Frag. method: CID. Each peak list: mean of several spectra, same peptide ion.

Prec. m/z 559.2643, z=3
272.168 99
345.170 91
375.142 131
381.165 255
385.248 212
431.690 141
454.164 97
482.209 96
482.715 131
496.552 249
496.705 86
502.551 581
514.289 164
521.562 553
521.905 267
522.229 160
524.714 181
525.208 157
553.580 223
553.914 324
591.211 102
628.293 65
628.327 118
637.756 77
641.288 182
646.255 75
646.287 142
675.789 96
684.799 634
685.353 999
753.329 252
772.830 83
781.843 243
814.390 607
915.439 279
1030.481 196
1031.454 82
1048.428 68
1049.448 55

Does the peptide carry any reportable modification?
No, none to report.

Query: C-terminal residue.
Arginine, R.

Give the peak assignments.
272.168 [y2 +PR]; 385.248 [y3 +L]; 514.289 [y4 +E]; 628.327 [y5 +N]; 685.353 [y6 +G]; 814.390 [y7 +E]; 915.439 [y8 +T]; 1030.481 [y9 +D]; 641.288 [y12^2+ +GGH]; 684.799 [y13^2+ +S]; 753.329 [y14^2+ +H]; 502.551 [y14^3+]; 781.843 [y15^2+ +G]; 521.562 [y15^3+]; 646.287 [b7]; 381.165 [b8^2+ +D]; 431.690 [b9^2+ +T]; 1048.428 [b11 +EG]; 524.714 [b11^2+]; 646.255 [b13^2+ +NE]; 675.789 [y13-18^2+]; 772.830 [y15-18^2+]; 628.293 [b7-18]; 637.756 [b13-17^2+]; 553.580 [precursor-17^3+]; 521.905 [y15^3+ isotope]; 525.208 [b11^2+ isotope]; 553.914 [precursor-17^3+ isotope]; 1049.448 [b11 isotope]

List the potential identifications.
LGHSGGHDTEGNELPR (99%)